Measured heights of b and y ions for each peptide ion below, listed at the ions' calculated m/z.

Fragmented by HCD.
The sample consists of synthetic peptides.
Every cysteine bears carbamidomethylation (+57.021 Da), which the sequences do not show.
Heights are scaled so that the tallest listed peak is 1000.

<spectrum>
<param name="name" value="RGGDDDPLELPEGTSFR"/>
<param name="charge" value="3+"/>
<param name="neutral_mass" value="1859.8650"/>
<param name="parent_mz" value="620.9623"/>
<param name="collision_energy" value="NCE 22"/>
<mz>357.146 397.196 409.219 413.688 453.738 478.209 510.267 534.751 567.289 616.232 696.331 713.285 793.384 826.369 906.468 955.412 1035.510 1068.496</mz>
<intensity>190 780 10 130 170 420 20 110 80 160 60 110 1000 160 100 570 90 250</intensity>
<ann>"b7(2+)" "y7(2+)" "y3" "b8(2+)" "y8(2+)" "b9(2+)" "y4" "b10(2+)" "y5" "b6" "y6" "b7" "y7" "b8" "y8" "b9" "y9" "b10"</ann>
</spectrum>

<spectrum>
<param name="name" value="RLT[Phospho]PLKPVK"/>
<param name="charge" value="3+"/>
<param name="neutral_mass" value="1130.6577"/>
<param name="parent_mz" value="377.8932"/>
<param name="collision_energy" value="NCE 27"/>
<mz>147.113 172.121 236.168 246.181 270.192 341.237 343.234 443.749 451.206 471.329 493.283 548.259 584.413 661.343 681.466 789.438</mz>
<intensity>460 50 40 90 1000 390 700 110 110 250 50 30 160 180 100 80</intensity>
<ann>"y1" "y3(2+)" "y4(2+)" "y2" "b2" "y6(2+)" "y3" "b7(2+)" "b3" "y4" "b8(2+)" "b4" "y5" "b5" "y6" "b6"</ann>
</spectrum>

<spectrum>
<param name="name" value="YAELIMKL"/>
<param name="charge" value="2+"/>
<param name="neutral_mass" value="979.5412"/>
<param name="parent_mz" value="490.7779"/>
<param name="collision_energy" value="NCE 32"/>
<mz>132.102 235.108 260.197 364.150 391.237 477.234 504.321 617.405 746.448 817.485</mz>
<intensity>420 1000 920 330 690 320 170 320 390 510</intensity>
<ann>"y1" "b2" "y2" "b3" "y3" "b4" "y4" "y5" "y6" "y7"</ann>
</spectrum>

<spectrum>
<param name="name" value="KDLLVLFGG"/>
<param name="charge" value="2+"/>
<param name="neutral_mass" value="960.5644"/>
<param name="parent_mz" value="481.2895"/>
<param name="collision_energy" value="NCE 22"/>
<mz>133.061 280.129 341.729 357.213 393.213 415.263 443.773 470.297 492.282 569.366 682.450 829.518</mz>
<intensity>480 380 50 40 280 110 100 130 120 470 1000 730</intensity>
<ann>"y2" "y3" "b6(2+)" "b3" "y4" "b7(2+)" "b8(2+)" "b4" "y5" "b5" "b6" "b7"</ann>
</spectrum>

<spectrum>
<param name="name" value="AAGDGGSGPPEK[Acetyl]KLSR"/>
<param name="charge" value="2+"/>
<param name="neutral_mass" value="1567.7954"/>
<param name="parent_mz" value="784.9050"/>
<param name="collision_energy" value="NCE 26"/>
<mz>175.119 262.151 375.235 498.795 527.306 570.822 573.226 627.844 673.436 685.357 713.868 749.386 896.374 899.531 996.584 1053.605 1140.637 1197.659 1254.680 1307.659</mz>
<intensity>50 80 190 150 80 90 70 1000 70 140 490 280 50 60 530 420 210 160 90 80</intensity>
<ann>"y1" "y2" "y3" "y8(2+)" "y9(2+)" "y10(2+)" "b8" "y12(2+)" "y5" "y13(2+)" "y14(2+)" "y15(2+)" "b11" "y7" "y8" "y9" "y10" "y11" "y12" "b14"</ann>
</spectrum>

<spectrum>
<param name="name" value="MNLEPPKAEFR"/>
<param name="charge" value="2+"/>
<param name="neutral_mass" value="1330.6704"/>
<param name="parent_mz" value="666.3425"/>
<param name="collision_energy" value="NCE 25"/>
<mz>175.119 246.091 322.187 359.175 374.211 422.737 487.259 488.217 522.267 543.801 579.287 585.270 600.822 747.415 844.468 973.510 1010.498 1086.594 1200.637</mz>
<intensity>30 300 160 260 10 470 30 230 30 100 10 10 90 80 1000 120 80 70 20</intensity>
<ann>"y1" "b2" "y2" "b3" "y6(2+)" "y7(2+)" "y8(2+)" "b4" "y4" "y9(2+)" "b10(2+)" "b5" "y10(2+)" "y6" "y7" "y8" "b9" "y9" "y10"</ann>
</spectrum>

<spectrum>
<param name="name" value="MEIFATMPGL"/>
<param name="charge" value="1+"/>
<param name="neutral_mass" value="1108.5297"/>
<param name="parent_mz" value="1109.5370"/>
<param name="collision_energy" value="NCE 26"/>
<mz>261.090 286.176 374.174 417.217 518.264 521.243 592.280 693.328 736.370 824.368 978.442</mz>
<intensity>155 1000 345 535 52 224 207 845 69 672 52</intensity>
<ann>"b2" "y3" "b3" "y4" "y5" "b4" "b5" "b6" "y7" "b7" "b9"</ann>
</spectrum>

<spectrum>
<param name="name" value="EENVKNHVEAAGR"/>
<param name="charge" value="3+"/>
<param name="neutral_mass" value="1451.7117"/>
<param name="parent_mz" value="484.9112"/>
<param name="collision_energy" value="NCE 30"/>
<mz>175.119 232.140 259.092 301.666 303.178 370.196 373.135 374.215 426.204 427.217 472.204 475.738 491.265 503.257 540.259 540.799 597.821 602.326 662.342 714.342 739.385 851.401 853.427 981.522</mz>
<intensity>30 30 70 40 70 90 40 340 170 150 20 30 350 1000 20 140 280 270 50 20 100 90 80 30</intensity>
<ann>"y1" "y2" "b2" "y6(2+)" "y3" "y7(2+)" "b3" "y4" "b7(2+)" "y8(2+)" "b4" "b8(2+)" "y9(2+)" "y5" "b9(2+)" "y10(2+)" "y11(2+)" "y6" "y12(2+)" "b6" "y7" "b7" "y8" "y9"</ann>
</spectrum>

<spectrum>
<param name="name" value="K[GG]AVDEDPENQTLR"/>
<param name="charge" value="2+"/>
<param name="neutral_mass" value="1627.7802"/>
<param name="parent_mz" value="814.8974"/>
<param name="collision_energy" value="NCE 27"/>
<mz>175.119 288.203 314.182 389.251 413.251 517.309 528.278 631.352 657.320 658.310 760.395 772.347 857.448 972.474 998.443 1101.517 1112.485 1216.544 1240.544 1315.612 1386.650 1454.676</mz>
<intensity>60 40 260 60 460 50 140 60 130 40 20 320 1000 300 20 260 20 600 20 600 150 30</intensity>
<ann>"y1" "y2" "b2" "y3" "b3" "y4" "b4" "y5" "b5" "y11(2+)" "y6" "b6" "y7" "y8" "b8" "y9" "b9" "y10" "b10" "y11" "y12" "b12"</ann>
</spectrum>

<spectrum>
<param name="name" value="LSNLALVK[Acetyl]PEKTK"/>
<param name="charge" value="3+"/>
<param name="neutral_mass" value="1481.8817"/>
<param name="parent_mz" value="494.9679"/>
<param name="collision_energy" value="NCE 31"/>
<mz>147.113 201.123 248.160 301.679 315.166 376.255 386.732 436.266 492.808 499.287 528.327 584.869 602.351 612.372 641.890 685.406 772.456 871.525 984.609 1055.646 1168.730</mz>
<intensity>190 200 30 80 270 90 100 40 130 120 320 140 1000 40 140 440 450 470 410 290 20</intensity>
<ann>"y1" "b2" "y2" "y5(2+)" "b3" "y3" "y6(2+)" "y7(2+)" "y8(2+)" "b5" "y9(2+)" "y10(2+)" "y5" "b6" "y11(2+)" "y12(2+)" "y6" "y7" "y8" "y9" "y10"</ann>
</spectrum>

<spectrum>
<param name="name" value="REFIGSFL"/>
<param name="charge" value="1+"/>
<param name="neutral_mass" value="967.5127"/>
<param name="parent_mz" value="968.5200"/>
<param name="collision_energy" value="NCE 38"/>
<mz>279.170 286.151 423.224 433.219 546.303 603.325 690.357 837.425</mz>
<intensity>571 1000 95 524 238 238 286 571</intensity>
<ann>"y2" "b2" "y4" "b3" "b4" "b5" "b6" "b7"</ann>
</spectrum>

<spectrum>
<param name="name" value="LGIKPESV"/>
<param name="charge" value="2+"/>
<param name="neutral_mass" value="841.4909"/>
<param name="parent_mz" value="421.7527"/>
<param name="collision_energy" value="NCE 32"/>
<mz>118.086 171.113 205.118 284.197 334.161 412.292 431.214 509.345 559.309 638.387 672.393 725.419 729.414</mz>
<intensity>270 180 220 40 30 10 1000 10 390 90 100 120 460</intensity>
<ann>"y1" "b2" "y2" "b3" "y3" "b4" "y4" "b5" "y5" "b6" "y6" "b7" "y7"</ann>
</spectrum>

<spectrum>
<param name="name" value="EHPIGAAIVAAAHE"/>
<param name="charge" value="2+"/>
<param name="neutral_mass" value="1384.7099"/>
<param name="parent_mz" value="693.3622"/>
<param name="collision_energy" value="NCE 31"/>
<mz>267.109 285.119 356.156 364.162 427.194 477.246 498.231 534.267 560.311 597.299 605.304 619.836 628.841 676.341 710.383 781.420 789.425 852.457 888.494 909.479 1022.563 1030.568 1101.605 1119.616</mz>
<intensity>1000 220 60 50 50 30 80 30 220 90 20 70 70 50 50 80 40 30 30 260 60 60 90 670</intensity>
<ann>"b2" "y2" "y3" "b3" "y4" "b4" "y5" "b5" "y12(2+)" "y6" "b6" "b13(2+)" "y13(2+)" "b7" "y7" "y8" "b8" "y9" "b9" "y10" "y11" "b11" "b12" "y12"</ann>
</spectrum>

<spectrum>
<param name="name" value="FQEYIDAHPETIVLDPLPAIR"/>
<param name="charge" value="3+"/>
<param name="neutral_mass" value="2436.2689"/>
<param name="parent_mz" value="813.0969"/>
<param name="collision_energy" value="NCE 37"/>
<mz>175.119 276.134 405.177 456.293 568.240 569.377 666.430 681.324 781.457 894.541 993.609 1004.447 1106.693 1207.741 1336.783 1433.836</mz>
<intensity>70 200 60 150 10 20 1000 10 60 50 50 20 10 20 10 180</intensity>
<ann>"y1" "b2" "b3" "y4" "b4" "y5" "y6" "b5" "y7" "y8" "y9" "b8" "y10" "y11" "y12" "y13"</ann>
</spectrum>